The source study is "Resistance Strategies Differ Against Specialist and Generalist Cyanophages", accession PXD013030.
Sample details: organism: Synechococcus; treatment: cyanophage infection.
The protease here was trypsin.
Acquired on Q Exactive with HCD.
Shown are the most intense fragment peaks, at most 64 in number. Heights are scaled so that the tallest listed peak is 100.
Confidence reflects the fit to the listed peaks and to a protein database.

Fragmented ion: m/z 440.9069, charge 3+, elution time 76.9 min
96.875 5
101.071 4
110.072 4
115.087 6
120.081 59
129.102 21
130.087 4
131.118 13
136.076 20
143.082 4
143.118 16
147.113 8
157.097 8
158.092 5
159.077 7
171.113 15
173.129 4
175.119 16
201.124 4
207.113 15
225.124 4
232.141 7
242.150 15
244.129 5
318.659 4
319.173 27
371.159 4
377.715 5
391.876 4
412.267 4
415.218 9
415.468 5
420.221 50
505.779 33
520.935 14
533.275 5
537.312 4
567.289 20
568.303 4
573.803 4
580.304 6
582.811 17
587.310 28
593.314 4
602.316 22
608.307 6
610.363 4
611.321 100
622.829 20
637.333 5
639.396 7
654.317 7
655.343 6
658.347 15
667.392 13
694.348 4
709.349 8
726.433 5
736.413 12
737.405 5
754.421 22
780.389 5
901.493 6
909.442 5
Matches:
1) VGVRPSASFTSGR [99%]
Calculated monoisotopic mass: 1319.6946 Da | Bonds covered: 10 of 12 | Specificity: one end was not made by the enzyme | Order taken from the database: P5-A7
Peak identities:
m/z 120.081: imm F
m/z 129.102: a2+
m/z 157.097: b2+
m/z 158.092: y1-NH3+
m/z 159.077: int(SA)
m/z 175.119: y1+
m/z 232.141: y2+
m/z 318.659: y6-H2O++
m/z 319.173: y3+
m/z 377.715: b8++
m/z 412.267: b4+
m/z 420.221: y4+
m/z 533.275: y10++
m/z 567.289: y5+
m/z 573.803: b12++
m/z 582.811: y11++
m/z 602.316: y12-H2O++
m/z 611.321: y12++
m/z 639.396: a7+
m/z 654.317: y6+
m/z 667.392: b7+
m/z 736.413: b8-H2O+
m/z 754.421: b8+
m/z 901.493: b9+
m/z 909.442: y9+